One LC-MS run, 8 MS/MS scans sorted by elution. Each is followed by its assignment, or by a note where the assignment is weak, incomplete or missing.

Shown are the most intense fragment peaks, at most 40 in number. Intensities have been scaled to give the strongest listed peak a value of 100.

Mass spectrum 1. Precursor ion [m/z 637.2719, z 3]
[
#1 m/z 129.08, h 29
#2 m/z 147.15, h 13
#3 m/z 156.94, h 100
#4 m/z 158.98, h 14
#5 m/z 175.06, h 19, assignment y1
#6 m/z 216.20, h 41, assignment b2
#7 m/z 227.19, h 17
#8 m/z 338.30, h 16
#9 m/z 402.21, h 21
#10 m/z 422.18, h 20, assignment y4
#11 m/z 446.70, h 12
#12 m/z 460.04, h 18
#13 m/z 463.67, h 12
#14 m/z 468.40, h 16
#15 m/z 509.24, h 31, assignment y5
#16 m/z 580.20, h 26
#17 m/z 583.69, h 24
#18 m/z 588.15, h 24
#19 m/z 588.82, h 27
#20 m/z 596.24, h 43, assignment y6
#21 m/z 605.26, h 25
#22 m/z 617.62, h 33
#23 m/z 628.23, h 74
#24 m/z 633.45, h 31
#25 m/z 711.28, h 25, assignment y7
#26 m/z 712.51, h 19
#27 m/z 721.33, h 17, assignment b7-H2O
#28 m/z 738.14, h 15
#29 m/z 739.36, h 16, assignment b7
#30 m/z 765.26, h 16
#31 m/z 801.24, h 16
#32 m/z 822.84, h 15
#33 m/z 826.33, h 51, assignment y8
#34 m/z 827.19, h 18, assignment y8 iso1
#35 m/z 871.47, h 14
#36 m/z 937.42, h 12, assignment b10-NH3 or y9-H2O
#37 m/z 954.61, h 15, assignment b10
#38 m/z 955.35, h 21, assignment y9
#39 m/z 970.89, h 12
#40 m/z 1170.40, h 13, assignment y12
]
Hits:
* SQSLHSVGGTEDDSSCGSR selected as M+1 | 99%
Formula: C72H117N25O34S | Intensity explained: 35% | Backbone bonds with an ion: 9 of 18 | Source protein: Neuronal tyrosine-phosphorylated phosphoinositide-3-kinase adapter 2 (Nyap2, Q8BM65) | Location: 118-136

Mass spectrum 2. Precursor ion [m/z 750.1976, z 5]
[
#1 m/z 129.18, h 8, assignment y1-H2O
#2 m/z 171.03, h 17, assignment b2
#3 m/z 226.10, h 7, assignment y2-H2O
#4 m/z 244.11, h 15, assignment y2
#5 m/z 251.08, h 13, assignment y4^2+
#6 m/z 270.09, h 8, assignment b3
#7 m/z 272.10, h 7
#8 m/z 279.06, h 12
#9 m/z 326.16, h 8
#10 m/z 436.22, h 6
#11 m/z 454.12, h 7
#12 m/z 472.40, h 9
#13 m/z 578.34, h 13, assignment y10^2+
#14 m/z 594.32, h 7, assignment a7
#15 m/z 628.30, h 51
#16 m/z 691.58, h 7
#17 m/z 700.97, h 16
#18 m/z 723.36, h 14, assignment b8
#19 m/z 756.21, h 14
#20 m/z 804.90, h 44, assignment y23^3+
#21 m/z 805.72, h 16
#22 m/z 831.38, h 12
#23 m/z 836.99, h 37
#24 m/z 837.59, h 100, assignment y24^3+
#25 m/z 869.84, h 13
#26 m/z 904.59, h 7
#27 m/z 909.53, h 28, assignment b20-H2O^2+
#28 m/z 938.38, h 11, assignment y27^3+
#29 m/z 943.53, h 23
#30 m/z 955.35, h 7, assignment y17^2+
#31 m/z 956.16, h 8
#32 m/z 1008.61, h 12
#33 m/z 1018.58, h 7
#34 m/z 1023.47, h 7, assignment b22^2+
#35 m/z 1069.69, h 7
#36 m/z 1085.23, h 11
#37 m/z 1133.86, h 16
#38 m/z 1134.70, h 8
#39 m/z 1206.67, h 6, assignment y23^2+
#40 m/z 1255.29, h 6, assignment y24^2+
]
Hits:
* VAVPTGPTPLDSTPPGGGPHPLTGQEEARAVEKEKPK selected as M+2 | 90%
Formula: C164H266N46O54 | Intensity explained: 50% | Backbone bonds with an ion: 11 of 36 | Source protein: Ubiquitin carboxyl-terminal hydrolase 19 (Usp19, Q3UJD6) | Location: 437-473

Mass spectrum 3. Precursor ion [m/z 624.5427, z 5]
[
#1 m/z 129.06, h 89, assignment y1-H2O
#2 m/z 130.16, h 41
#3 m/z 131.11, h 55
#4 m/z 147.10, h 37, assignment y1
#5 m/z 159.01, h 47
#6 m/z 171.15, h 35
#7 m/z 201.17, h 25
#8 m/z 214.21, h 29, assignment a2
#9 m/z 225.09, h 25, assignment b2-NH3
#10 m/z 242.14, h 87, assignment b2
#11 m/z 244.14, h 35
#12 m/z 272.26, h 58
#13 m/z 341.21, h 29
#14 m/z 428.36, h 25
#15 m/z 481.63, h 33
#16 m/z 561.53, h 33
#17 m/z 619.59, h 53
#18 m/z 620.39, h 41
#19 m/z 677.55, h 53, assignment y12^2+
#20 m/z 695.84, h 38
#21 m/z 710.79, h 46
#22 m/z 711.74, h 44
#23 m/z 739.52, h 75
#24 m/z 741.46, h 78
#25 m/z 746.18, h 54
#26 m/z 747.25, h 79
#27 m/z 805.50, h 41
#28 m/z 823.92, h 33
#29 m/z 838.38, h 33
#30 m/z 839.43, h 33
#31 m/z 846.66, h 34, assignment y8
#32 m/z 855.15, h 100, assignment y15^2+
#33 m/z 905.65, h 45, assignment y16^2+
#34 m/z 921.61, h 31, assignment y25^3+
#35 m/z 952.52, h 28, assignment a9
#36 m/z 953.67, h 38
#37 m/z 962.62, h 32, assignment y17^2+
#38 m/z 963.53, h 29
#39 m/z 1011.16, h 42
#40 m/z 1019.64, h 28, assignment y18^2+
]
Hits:
* LQIGDRLLAVNNTNLQDVRHEEAVASLK selected as M+2 | 90%
Formula: C133H226N42O44 | Intensity explained: 35% | Backbone bonds with an ion: 9 of 27 | Source protein: Disks large homolog 3 (Dlg3, P70175) | Location: 290-317

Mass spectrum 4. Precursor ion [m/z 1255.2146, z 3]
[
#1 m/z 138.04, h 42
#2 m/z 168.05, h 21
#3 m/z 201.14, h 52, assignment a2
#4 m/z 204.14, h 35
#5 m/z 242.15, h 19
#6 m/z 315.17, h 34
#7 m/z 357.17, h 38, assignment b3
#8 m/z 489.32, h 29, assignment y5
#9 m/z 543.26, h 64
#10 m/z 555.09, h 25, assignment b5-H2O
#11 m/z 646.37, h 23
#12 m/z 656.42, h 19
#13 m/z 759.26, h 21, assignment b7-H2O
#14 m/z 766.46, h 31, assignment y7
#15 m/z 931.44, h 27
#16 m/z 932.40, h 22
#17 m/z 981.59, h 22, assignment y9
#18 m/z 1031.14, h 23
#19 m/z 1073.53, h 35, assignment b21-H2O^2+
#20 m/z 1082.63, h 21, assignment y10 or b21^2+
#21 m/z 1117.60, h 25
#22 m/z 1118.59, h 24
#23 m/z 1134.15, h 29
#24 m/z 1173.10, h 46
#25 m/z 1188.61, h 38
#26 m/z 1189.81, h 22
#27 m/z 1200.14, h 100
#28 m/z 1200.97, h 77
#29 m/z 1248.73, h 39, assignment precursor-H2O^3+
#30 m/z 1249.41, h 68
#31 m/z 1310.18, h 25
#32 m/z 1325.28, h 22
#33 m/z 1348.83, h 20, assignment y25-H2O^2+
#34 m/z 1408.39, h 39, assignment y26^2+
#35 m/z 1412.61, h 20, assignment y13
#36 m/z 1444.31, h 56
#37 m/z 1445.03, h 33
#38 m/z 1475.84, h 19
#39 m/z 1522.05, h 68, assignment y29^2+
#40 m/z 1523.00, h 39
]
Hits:
* DLQSEFGVATDSHHSSFGSSSWSQDTSQNYSLGGR selected as M+2 | 70%
* DLQSEFGVATDSHHSSFGSSSWSQ[Deamidated]DTSQNYSLGGR selected as M+1 | 15%
Deamidation and a 13C precursor both add about 1 Da.
Source protein: 182 kDa tankyrase-1-binding protein (Tnks1bp1, P58871) | Location: 728-762

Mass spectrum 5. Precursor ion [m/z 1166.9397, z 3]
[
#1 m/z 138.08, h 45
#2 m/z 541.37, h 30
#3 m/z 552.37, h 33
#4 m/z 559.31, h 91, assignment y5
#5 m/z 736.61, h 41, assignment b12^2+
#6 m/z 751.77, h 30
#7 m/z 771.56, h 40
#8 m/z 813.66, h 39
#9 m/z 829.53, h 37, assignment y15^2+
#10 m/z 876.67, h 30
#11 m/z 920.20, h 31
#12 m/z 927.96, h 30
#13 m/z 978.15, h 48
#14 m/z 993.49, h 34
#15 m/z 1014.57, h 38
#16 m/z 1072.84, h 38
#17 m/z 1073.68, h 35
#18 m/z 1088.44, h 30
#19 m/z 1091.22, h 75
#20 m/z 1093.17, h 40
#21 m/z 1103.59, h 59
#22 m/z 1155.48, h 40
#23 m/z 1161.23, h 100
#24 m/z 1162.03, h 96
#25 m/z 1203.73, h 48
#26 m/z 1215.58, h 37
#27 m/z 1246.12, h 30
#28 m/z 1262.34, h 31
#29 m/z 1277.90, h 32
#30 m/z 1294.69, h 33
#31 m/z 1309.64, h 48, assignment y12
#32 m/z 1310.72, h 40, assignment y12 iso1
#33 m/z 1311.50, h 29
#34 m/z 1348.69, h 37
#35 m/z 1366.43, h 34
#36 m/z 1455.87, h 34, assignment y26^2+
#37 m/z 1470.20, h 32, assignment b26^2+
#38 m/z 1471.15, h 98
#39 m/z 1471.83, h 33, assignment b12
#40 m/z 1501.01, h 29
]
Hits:
* QFALQREQELEVAAINPNHPLAQMPLPPSMK selected as M+1 | 30%
* other | 70%

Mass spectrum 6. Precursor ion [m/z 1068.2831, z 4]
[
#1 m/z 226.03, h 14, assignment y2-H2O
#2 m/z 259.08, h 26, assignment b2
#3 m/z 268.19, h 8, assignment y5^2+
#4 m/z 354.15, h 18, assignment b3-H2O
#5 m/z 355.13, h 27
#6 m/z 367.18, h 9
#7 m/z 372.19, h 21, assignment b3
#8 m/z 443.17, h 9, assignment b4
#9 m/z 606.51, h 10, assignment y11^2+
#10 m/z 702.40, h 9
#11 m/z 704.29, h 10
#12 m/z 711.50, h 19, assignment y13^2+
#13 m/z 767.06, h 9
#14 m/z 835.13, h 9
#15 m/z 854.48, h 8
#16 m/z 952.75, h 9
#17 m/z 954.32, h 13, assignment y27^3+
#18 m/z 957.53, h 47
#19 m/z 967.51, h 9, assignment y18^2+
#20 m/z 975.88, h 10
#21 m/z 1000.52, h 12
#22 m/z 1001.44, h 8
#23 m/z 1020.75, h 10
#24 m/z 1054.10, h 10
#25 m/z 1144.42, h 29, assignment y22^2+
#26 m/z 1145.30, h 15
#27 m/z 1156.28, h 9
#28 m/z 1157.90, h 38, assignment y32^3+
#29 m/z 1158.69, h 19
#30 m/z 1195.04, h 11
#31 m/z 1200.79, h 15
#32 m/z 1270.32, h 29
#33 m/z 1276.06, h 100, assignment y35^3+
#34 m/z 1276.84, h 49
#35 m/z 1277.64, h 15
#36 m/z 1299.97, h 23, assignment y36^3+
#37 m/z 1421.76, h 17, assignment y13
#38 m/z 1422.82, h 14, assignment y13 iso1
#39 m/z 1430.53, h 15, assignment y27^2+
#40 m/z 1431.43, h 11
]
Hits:
* EELAPQEPQWSLPSKEMPGSLVN[Deamidated]GLQPLPAHQENGFSPK selected as M+2 | 60%
* EELAPQEPQWSLPSKEMPGSLVNGLQPLPAHQEN[Deamidated]GFSPK selected as M+2 | 20%
* EELAPQEPQWSLPSKEMPGSLVNGLQPLPAHQENGFSPK selected as M+3 | 5%
* other | 15%
Deamidation and a 13C precursor both add about 1 Da.
Source protein: MAP7 domain-containing protein 1 (Map7d1, A2AJI0) | Location: 769-807

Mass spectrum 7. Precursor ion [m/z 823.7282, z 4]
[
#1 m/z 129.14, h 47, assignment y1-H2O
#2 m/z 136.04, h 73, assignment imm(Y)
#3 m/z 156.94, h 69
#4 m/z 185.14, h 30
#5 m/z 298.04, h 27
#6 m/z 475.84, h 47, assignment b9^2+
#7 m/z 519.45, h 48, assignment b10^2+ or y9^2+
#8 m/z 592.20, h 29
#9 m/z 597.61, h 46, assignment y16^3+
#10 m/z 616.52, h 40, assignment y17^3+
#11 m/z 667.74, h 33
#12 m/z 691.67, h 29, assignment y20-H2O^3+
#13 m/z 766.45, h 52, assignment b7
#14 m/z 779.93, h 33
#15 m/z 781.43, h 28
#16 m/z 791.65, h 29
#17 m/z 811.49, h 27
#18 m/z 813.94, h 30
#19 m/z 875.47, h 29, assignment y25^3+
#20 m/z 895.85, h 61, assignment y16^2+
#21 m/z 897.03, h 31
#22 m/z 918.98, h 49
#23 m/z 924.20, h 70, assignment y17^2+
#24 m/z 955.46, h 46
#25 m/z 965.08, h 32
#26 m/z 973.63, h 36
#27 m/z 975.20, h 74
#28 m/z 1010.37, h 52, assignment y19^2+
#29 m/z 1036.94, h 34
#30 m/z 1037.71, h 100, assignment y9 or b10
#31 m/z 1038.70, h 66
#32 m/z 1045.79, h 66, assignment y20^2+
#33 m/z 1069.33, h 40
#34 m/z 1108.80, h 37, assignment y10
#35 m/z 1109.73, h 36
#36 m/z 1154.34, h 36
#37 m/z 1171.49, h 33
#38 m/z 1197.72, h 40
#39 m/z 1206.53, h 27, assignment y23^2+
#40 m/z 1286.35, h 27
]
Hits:
* KPEIAQVIASYAATGPEQLTLAPGQLILIRK selected as M+2 | 85%
* other | 15%
Formula: C150H253N39O43 | Intensity explained: 47% | Backbone bonds with an ion: 9 of 30 | Source protein: Intersectin-1 (Itsn1, Q9Z0R4) | Location: 1068-1098

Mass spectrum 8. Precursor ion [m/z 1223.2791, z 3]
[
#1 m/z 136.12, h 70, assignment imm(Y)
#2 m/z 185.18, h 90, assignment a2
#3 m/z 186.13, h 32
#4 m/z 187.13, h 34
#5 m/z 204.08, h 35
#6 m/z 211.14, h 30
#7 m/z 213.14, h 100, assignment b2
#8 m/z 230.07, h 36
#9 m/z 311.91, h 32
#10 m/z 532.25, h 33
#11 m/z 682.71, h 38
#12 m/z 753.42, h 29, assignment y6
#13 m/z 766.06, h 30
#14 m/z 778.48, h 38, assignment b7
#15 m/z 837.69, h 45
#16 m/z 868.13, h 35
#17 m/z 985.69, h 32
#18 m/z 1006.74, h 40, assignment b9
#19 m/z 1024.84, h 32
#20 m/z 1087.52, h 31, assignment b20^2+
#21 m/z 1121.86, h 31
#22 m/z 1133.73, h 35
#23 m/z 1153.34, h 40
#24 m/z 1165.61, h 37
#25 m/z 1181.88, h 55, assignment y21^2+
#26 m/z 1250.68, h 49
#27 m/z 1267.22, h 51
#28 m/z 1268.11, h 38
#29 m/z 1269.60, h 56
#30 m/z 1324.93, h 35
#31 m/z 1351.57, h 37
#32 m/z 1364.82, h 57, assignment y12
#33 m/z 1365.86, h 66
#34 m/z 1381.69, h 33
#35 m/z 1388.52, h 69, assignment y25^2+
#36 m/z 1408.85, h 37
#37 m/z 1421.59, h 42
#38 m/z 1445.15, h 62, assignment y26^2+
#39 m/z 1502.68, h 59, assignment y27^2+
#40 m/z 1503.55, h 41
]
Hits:
* IVYSSLDLDQGLCSSHLVLEEPSSIVQLDYSQK selected as M+2 | 45%
* IVYSSLDLDQ[Deamidated]GLCSSHLVLEEPSSIVQLDYSQK selected as M+1 | 35%
* IVYSSLDLDQGLCSSHLVLEEPSSIVQ[Deamidated]LDYSQK selected as M+1 | 10%
Deamidation and a 13C precursor both add about 1 Da.
Source protein: MKIAA0297 protein (Tecpr2, Q6ZQE1) | Location: 159-191

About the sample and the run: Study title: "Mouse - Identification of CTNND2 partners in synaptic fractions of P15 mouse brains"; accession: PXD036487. The sample comes from Mus musculus. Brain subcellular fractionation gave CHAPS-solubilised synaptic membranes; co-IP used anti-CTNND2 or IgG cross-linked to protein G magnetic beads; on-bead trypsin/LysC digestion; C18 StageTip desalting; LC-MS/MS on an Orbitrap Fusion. Sample details: strain: Swiss; material: brain synaptic membrane fraction; time: postnatal day 15. Cleavage enzyme: trypsin. Recorded with HCD fragmentation (instrument: Orbitrap Fusion). Low-resolution MS/MS; allow 0.5 m/z on fragment masses.